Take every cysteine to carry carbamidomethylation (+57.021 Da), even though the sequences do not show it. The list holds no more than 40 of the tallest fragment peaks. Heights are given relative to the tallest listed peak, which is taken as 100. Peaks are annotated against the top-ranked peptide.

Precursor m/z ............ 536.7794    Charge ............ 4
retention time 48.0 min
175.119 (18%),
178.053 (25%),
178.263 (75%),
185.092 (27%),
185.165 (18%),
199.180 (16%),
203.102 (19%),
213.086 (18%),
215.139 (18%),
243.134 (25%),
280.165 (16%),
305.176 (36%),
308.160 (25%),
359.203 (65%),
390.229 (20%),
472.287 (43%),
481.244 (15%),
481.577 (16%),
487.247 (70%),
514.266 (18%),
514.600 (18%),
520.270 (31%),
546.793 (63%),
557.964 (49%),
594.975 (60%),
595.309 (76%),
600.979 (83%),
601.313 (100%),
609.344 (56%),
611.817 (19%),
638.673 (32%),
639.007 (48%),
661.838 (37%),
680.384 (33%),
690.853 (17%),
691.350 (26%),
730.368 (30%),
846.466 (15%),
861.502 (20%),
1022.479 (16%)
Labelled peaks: 175.12: y1, 185.09: int. PS, 203.10: a2, 213.09: b2-H2O, 215.14: int. TI, 243.13: int. IE, 305.18: y5(2+), 359.20: y3, 390.23: y7(2+), 472.29: y4, 487.25: y13(3+), 520.27: y14(3+), 546.79: y10(2+), 557.96: y15(3+), 600.98: y16(3+), 601.31: y16(3+) iso1, 609.34: y5, 638.67: y17(3+), 639.01: y17(3+) iso1, 661.84: y12(2+), 680.38: y6, 730.37: y13(2+)
Proposed sequence: ETIELVHTEPTDVAHLPSR
Confidence: 99%
Other possibilities: none
Modifications: none; Chemical formula: C93H150N26O32; Calculated monoisotopic mass: 2143.0909 Da; Backbone bonds with an ion: 13 of 18; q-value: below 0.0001; Source protein: Twinfilin actin binding protein 2 (TWF2, A0A2I3LQY7); Residues: 210-228

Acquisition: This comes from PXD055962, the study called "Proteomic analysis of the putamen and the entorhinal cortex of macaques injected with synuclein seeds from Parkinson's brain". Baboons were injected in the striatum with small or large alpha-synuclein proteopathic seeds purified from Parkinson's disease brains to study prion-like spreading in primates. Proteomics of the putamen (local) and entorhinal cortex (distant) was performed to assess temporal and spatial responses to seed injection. Experimental condition: organism: Papio (baboon). The peptides come from proteins digested with trypsin. Mass spectrometer: Orbitrap Fusion Lumos. Fragmentation method: HCD.